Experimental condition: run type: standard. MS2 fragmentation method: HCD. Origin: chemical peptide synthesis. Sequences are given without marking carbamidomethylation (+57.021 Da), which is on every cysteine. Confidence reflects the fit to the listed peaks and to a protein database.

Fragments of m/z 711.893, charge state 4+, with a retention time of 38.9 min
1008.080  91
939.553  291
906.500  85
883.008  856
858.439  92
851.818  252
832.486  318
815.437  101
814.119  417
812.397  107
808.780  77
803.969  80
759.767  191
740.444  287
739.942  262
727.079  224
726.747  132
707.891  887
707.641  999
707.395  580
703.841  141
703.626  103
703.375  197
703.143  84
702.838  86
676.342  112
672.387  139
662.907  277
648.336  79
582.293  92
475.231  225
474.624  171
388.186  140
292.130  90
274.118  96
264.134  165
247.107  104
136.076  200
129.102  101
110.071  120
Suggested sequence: QYIYVYHITGQGPPSLLLSKGTRPR
Match confidence: 99%
Molecular formula: C131H206N36O35
Calculated monoisotopic mass: 2843.5446 Da
Fragment annotation:
1008.080  91 (y19^2)
939.553  291 (y18^2)
906.500  85 (?)
883.008  856 (y17^2)
858.439  92 (?)
851.818  252 (y23^3)
832.486  318 (y16^2)
815.437  101 (?)
814.119  417 (y22^3)
812.397  107 (b6-H2O)
808.780  77 (?)
803.969  80 (y15^2)
759.767  191 (y21^3)
740.444  287 (y14^2 13C)
739.942  262 (y14^2)
727.079  224 (y20^3 13C)
726.747  132 (y20^3)
707.891  887 (precursor-NH3^4 13C)
707.641  999 (precursor-NH3^4)
707.395  580 (precursor-H2O^4)
703.841  141 (b12-NH3^2)
703.626  103 (?)
703.375  197 (?)
703.143  84 (?)
702.838  86 (?)
676.342  112 (?)
672.387  139 (y19^3)
662.907  277 (y12^2)
648.336  79 (?)
582.293  92 (b9-H2O^2)
475.231  225 (b7-H2O^2)
474.624  171 (y13^3)
388.186  140 (b3-NH3)
292.130  90 (b2)
274.118  96 (b2-H2O)
264.134  165 (a2)
247.107  104 (?)
136.076  200 (imm Y)
129.102  101 (?)
110.071  120 (imm H)